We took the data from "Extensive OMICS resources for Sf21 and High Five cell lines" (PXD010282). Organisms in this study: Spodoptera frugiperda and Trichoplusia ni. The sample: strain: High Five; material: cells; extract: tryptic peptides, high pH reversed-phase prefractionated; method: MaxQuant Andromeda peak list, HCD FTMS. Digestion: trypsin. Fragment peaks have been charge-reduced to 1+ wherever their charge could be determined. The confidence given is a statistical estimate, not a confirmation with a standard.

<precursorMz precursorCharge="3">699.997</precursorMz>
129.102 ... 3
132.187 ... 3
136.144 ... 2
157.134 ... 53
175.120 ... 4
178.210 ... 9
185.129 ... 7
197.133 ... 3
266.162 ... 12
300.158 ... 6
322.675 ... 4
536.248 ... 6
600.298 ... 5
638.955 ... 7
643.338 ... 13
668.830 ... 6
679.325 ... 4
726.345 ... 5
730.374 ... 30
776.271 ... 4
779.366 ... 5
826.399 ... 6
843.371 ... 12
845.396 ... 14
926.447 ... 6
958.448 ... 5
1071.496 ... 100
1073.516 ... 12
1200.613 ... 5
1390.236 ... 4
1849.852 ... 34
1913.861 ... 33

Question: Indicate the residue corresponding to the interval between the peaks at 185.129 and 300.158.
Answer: The distance between the peaks is 115.029, which fits the residue mass of aspartate (D), 115.027.

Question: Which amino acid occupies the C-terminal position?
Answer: It is arginine (R).

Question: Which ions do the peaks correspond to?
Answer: {"y_1": 175.120, "y_5": 643.338, "y_6": 730.374, "y_7": 845.396, "y_9": 1071.496, "y_9^2": 536.248, "y_10^2": 600.298, "y_11^2": 668.830, "y_12^2": 726.345, "y_14^2": 826.399, "y_16": 1913.861, "b_2": 185.129, "b_3": 300.158, "y_16-CH4SO": 1849.852, "a_2": 157.134, "internal HK": 266.162}

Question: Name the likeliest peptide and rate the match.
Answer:
* AIDM(ox)SIDHKPEDSPELER | 99%

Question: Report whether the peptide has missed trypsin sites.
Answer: Missed cleavages: none.

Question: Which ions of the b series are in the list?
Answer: b2 and b3.